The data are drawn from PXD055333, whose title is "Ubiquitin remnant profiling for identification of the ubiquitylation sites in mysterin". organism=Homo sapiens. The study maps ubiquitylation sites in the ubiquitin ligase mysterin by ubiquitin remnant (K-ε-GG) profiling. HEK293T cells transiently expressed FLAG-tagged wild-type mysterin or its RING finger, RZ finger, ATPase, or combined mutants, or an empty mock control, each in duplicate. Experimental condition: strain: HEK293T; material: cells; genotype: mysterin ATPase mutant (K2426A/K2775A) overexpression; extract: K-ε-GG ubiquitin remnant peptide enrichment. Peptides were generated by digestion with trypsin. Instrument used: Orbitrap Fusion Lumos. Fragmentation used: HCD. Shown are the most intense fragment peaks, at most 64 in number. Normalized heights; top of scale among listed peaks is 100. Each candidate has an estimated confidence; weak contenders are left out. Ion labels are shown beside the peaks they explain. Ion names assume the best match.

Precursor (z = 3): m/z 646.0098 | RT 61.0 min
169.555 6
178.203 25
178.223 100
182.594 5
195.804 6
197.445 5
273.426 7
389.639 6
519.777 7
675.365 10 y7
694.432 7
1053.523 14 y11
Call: AGLLSQAK[GG]GSAYLEAGGTK
How sure: uncertain, 60%
Measured neutral mass: 1935.008 Da